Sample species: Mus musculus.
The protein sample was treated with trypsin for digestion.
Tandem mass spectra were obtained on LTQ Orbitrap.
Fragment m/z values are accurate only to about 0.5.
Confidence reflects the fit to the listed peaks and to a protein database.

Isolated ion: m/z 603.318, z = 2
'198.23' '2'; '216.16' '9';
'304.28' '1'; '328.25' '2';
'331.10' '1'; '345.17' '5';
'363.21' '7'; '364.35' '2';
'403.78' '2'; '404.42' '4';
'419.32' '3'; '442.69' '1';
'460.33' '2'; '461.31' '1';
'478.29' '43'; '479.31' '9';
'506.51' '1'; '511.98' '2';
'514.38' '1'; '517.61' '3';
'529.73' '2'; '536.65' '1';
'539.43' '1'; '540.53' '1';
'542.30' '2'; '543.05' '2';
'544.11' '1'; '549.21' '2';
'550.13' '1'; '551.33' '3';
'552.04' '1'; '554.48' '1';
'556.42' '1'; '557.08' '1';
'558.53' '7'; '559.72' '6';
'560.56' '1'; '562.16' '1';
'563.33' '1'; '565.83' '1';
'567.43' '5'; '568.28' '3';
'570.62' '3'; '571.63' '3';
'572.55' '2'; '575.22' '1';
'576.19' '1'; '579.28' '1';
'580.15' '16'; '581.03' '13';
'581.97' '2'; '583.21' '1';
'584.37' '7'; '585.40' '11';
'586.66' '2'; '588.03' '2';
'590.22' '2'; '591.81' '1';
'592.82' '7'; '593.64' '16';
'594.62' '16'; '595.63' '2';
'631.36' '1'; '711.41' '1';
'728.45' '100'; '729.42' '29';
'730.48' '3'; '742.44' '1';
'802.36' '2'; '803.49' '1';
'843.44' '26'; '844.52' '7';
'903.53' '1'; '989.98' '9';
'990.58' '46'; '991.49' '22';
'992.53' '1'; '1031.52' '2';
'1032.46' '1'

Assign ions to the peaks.
728.45,y5
478.29,y3 or b4
729.42,y5 13C

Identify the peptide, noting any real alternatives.
1. SSFRIHRM[+15.9949]R [high, 85%]
2. other [very low, 15%]

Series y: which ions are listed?
y5.

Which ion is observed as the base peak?
m/z 728.45: y5, the last 5 residues (IHRMR), charge 1+.

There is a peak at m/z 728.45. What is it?
Identity of m/z 728.45: y5 - the last 5 residues (IHRMR), charge 1+.

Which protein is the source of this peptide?
Zinc finger protein basonuclin-2 (Bnc2, Q8BMQ3), residues 450 to 458.